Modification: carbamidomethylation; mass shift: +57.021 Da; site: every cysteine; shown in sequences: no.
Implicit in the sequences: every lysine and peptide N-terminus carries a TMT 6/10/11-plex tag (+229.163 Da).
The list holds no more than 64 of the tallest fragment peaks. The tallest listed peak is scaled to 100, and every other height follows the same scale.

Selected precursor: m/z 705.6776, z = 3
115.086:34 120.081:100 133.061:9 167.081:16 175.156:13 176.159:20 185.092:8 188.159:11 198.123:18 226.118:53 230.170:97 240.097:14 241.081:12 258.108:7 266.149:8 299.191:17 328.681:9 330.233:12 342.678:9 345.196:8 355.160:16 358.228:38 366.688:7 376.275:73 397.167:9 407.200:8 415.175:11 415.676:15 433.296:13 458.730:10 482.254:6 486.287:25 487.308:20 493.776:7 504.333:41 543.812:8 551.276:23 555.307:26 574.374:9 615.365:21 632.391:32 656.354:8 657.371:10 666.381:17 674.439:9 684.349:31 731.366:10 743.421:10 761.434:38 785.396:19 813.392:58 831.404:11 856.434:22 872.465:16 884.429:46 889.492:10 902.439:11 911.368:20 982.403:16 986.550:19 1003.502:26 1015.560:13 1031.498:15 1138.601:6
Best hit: QQS(+79.97)EEAFPQEQQK
Match confidence: 0.99
Elemental formula: C82[13C]8H142N21[15N]2O33P; Calculated mass: 2114.0087 Da; Mass error: +1.1 ppm; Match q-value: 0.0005; Protein match: D-glucuronyl C5-epimerase (GLCE, O94923); Stretches of unproven order: S3-E5
Labelled peaks: 376.275 -> y1 +K | 504.333 -> y2 +Q | 632.391 -> y3 +Q | 761.434 -> y4 +E | 889.492 -> y5 +Q | 986.550 -> y6 +P | 493.776 -> y6++ | 358.228 -> b1 +Q | 486.287 -> b2 +Q | 911.368 -> b5 +S(+79.97)EE | 982.403 -> b6 +A | 487.308 -> y2-NH3 | 615.365 -> y3-NH3 | 743.421 -> y4-H2O | 872.465 -> y5-NH3 | 555.307 -> b3-H3PO4 | 684.349 -> b4-H3PO4 | 813.392 -> b5-H3PO4 | 884.429 -> b6-H3PO4 | 1031.498 -> b7-H3PO4 | 330.233 -> a1 | 198.123 -> int(PQ-CO) | 226.118 -> int(PQ) | 240.097 -> int(QE-H2O) | 258.108 -> int(QE) | 355.160 -> int(PQE) | 120.081 -> Imm-F | 230.170 -> cleaved tag

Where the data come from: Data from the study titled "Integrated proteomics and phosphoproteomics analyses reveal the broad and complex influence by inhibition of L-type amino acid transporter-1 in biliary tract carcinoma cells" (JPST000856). The sample originates from Homo sapiens. Recorded for this sample: strain: KKU-100; material: biliary tract cancer cells; extract: IMAC phosphopeptide enrichment. Protein digestion was performed with trypsin. Acquired on Q Exactive.